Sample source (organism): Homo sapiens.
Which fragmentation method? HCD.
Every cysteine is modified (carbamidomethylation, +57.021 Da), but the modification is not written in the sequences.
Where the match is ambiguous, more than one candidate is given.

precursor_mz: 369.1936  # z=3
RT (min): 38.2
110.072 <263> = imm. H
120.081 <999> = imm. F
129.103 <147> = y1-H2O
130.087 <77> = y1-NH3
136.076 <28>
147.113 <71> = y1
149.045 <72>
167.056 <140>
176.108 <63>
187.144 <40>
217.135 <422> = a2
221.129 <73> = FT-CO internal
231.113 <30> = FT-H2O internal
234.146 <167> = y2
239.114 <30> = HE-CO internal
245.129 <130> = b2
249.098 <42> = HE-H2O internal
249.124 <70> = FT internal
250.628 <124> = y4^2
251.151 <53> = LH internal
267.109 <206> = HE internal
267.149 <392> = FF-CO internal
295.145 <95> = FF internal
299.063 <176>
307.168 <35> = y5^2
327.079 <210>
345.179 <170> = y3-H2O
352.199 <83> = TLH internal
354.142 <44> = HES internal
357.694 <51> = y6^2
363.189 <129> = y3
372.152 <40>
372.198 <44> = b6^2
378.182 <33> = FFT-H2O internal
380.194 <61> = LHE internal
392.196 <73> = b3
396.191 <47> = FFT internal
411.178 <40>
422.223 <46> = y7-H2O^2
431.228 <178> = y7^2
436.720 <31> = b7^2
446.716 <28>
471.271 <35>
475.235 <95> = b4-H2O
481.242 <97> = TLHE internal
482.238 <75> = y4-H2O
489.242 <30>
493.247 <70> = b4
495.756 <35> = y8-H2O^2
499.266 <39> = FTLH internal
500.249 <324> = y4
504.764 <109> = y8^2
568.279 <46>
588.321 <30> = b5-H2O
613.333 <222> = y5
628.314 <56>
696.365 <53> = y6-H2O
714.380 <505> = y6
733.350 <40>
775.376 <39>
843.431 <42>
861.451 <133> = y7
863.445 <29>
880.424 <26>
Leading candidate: PFFTLHESK, 99%
Monoisotopic mass: 1104.5604 Da
Share of listed intensity explained: 84%
From protein: Dual specificity mitogen-activated protein kinase kinase 6 (MAP2K6, P52564)
Taxon: Homo sapiens
Measured neutral mass: 1104.559 Da
Order not fixed by the main ion series: none